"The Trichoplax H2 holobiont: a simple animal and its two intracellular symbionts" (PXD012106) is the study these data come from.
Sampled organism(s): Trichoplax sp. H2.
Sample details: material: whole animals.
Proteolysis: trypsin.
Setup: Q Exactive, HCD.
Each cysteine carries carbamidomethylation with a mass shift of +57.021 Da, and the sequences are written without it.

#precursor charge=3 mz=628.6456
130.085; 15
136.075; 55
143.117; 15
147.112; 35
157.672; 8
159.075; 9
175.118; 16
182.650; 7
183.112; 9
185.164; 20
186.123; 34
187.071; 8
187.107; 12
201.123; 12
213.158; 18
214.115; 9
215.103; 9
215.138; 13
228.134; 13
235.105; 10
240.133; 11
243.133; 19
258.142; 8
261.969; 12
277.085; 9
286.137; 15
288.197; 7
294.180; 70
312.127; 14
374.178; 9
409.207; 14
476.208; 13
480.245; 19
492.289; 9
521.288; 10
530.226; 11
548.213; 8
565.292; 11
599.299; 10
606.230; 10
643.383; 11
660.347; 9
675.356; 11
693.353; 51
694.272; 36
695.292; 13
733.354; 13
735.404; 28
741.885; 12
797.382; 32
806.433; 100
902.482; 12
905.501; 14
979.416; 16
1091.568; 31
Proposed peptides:
  QFAEM(ox)AVDAVLNVADFK | very high, 99%
Error: +0.8 ppm | Intensity explained: 43% | Precursor neutral mass: 1882.915 Da | Stretches of unproven order: Q1-E4, M5-A6, D8-A9, N12-V13
Marked peaks:
130.085; 15 [y1-NH3+]
136.075; 55 [?]
143.117; 15 [?]
147.112; 35 [y1+]
157.672; 8 [?]
159.075; 9 [?]
175.118; 16 [?]
182.650; 7 [?]
183.112; 9 [?]
185.164; 20 [?]
186.123; 34 [?]
187.071; 8 [?]
187.107; 12 [?]
201.123; 12 [?]
213.158; 18 [?]
214.115; 9 [?]
215.103; 9 [?]
215.138; 13 [?]
228.134; 13 [?]
235.105; 10 [?]
240.133; 11 [?]
243.133; 19 [?]
258.142; 8 [?]
261.969; 12 [?]
277.085; 9 [?]
286.137; 15 [internal AVD]
288.197; 7 [?]
294.180; 70 [y2+]
312.127; 14 [?]
374.178; 9 [?]
409.207; 14 [y3+]
476.208; 13 [b4+]
480.245; 19 [y4+]
492.289; 9 [?]
521.288; 10 [?]
530.226; 11 [?]
548.213; 8 [?]
565.292; 11 [?]
599.299; 10 [?]
606.230; 10 [b5-NH3+]
643.383; 11 [?]
660.347; 9 [?]
675.356; 11 [?]
693.353; 51 [y6+]
694.272; 36 [b6+]
695.292; 13 [?]
733.354; 13 [?]
735.404; 28 [?]
741.885; 12 [?]
797.382; 32 [?]
806.433; 100 [y7+]
902.482; 12 [?]
905.501; 14 [y8+]
979.416; 16 [b9+]
1091.568; 31 [y10+]